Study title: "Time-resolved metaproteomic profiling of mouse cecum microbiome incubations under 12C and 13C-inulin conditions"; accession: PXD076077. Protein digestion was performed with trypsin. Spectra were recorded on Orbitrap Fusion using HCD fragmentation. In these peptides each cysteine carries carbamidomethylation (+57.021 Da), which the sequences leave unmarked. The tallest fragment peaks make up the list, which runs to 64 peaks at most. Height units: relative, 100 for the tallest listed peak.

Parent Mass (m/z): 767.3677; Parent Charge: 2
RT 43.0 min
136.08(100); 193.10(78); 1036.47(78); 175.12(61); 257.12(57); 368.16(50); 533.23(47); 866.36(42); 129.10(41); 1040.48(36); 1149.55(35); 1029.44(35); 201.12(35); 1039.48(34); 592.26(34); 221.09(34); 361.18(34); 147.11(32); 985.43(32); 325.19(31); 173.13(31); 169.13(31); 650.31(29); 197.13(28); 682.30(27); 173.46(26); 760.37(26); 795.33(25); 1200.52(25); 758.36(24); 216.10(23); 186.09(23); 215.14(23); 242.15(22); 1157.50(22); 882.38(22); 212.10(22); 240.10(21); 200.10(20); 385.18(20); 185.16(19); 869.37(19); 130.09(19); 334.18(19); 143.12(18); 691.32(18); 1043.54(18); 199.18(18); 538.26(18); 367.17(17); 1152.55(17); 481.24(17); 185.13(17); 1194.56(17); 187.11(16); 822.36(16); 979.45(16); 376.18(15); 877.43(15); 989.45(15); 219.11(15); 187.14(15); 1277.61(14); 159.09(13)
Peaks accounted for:
y1 +R	175.12
y3 +AD	361.18
y5 +GD	533.23
y7 +FD	795.33
y8 +A	866.36
y9 +L	979.45
y10 +G	1036.47
y11 +L	1149.55
y12 +Q	1277.61
b2 +QG	186.09
b3 +A	257.12
b4 +Q	385.18
b3-NH3	240.10
b4-H2O	367.17
b4-NH3	368.16
b5-NH3	481.24
b6-NH3	538.26
p-H2O^2	758.36
internal GLA	242.15
Shortlist:
* QGAQLGLAFDGDADR, 0.99
Mods: none
Elemental formula: C64H100N20O24
Monoisotopic mass: 1532.7219 Da
Share of listed intensity explained: 34%
Backbone bonds with an ion: 10 of 14
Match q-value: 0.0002